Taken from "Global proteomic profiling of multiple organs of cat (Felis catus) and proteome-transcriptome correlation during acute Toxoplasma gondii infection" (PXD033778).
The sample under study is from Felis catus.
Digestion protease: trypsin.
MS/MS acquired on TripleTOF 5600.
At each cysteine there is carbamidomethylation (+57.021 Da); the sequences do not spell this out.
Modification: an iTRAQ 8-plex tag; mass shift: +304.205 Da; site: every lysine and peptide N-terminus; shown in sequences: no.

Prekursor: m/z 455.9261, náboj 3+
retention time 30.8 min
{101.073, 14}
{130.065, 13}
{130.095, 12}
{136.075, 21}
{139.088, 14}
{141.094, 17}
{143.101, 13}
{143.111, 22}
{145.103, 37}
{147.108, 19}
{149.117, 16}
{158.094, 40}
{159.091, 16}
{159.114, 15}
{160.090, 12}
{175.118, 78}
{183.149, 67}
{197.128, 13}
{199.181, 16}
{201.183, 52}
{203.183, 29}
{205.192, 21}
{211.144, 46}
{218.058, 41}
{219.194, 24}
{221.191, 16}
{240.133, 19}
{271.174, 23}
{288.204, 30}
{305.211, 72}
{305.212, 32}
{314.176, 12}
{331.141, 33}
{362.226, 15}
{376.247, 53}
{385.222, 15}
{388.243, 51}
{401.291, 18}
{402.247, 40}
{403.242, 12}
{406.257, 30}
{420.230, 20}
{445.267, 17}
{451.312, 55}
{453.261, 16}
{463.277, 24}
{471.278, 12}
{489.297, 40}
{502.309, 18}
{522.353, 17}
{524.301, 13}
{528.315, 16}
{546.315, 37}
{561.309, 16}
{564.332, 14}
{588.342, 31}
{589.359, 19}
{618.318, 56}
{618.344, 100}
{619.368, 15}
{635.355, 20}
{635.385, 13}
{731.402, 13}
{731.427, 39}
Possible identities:
* TTQIGCLLR: 90%
PTMs: only the fixed ones | Formula: C51[13C]7H104N17[15N]O17S | Calculated monoisotopic mass: 1364.7753 Da | Error: -13.7 ppm | Cleavages seen: 7 of 8 | Protein match: AP-2 complex subunit alpha (AP2A2, A0ABI7W4J1) | Position in protein: 894-902 | Organism: Felis catus | Observed mass: 1364.756 Da | Residues the ladder does not order: T2-Q3
Identified fragments: 158.094: y1-NH3; 175.118: y1; 271.174: y2-NH3; 288.204: y2; 305.212: tag ion; 331.141: int(IGC); 401.291: y3; 406.257: b1; 489.297: b2-H2O; 561.309: y4; 618.344: y5; 635.355: b3; 731.427: y6